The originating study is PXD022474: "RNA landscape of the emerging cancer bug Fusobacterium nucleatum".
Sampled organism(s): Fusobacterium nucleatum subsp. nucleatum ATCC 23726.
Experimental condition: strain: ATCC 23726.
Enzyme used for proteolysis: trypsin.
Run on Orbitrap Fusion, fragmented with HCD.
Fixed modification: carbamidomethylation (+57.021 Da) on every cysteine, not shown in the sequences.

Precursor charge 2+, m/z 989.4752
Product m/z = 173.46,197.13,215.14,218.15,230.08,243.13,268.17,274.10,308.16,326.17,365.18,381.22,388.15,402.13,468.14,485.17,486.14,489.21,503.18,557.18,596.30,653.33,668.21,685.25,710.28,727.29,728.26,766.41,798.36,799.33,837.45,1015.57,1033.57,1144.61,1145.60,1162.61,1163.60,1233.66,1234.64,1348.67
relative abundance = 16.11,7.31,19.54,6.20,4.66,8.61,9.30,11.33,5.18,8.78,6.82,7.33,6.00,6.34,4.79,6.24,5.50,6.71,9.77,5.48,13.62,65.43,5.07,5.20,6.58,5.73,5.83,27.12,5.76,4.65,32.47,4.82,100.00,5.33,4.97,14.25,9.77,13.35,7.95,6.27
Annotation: [(197.13, "int(PV)"), (215.14, "a_2+"), (218.15, "y_2+"), (243.13, "b_2+"), (268.17, "int(PVA)"), (274.10, "int(TGD)"), (326.17, "b_3-H2O+"), (388.15, "int(TGDN)"), (402.13, "int(GDND)"), (596.30, "y_6+"), (653.33, "y_7+"), (727.29, "b_7-H2O+"), (766.41, "y_8+"), (837.45, "y_9+"), (1015.57, "y_11-H2O+"), (1033.57, "y_11+"), (1144.61, "y_12-H2O+"), (1145.60, "y_12-NH3+"), (1162.61, "y_12+"), (1233.66, "y_13+"), (1348.67, "y_14+")]
Best hit: ELTGDNDAEPVAIGGGTYAK
Reliability: 0.99
Chemical formula: C84H132N22O33
Calculated monoisotopic mass: 1976.9327 Da
Intensity explained: 74%
Protein: Putative dipeptidase (pepD2, D5RFX7)
Residues: 386-405
Neutral mass: 1976.936 Da
Order not fixed by the main ion series: E1-L2, T3-N6, P10-V11, G15-Y18, A19-K20